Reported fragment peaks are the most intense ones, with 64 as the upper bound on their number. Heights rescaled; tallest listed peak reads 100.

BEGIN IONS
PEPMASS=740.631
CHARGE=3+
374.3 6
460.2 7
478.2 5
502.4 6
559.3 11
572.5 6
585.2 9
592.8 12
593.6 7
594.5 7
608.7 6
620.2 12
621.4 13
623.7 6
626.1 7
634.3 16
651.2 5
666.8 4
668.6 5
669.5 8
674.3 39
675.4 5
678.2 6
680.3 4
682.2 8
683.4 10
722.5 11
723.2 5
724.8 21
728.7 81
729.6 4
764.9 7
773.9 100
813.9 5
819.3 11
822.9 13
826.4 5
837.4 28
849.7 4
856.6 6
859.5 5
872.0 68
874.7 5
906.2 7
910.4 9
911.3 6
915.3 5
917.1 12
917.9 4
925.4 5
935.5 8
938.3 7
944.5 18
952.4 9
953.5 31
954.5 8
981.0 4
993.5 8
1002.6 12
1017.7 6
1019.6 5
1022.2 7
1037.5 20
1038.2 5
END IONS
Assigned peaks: 374.3 [y3], 559.3 [y5], 954.5 [y8], 872.0 [y14^2], 1002.6 [y17^2], 478.2 [b5], 837.4 [b8], 938.3 [b9], 1037.5 [b18^2], 856.6 [y8-H3PO4], 592.8 [y10-H3PO4^2], 683.4 [y11-H2O^2], 953.5 [y17-H3PO4^2], 993.5 [y17-H2O^2], 460.2 [b5-H2O], 819.3 [b8-H2O], 674.3 [b7 or y6], 724.8 [b13-H3PO4^2 or y12-H3PO4^2], 773.9 [b13^2 or y12^2]
First choice: SESSSPVYTT(ph)M(ox)S(ph)LDGQNLK (confidence 70%); or SESSSPVYT(ph)TM(ox)S(ph)LDGQNLK (confidence 25%)
Positional isomers that this scan does not fully resolve.
Neutral mass: 2218.871 Da

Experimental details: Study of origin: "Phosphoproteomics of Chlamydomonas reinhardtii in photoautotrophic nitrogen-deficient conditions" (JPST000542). Sample details: organism: Chlamydomonas reinhardtii; material: cells; genotype: wild type; medium: photoautotrophic, nitrogen-deficient, air with 5% CO2. Digestion enzyme: trypsin. Acquired on LTQ Orbitrap. Fragments were measured at unit resolution, so match them within 0.5 m/z.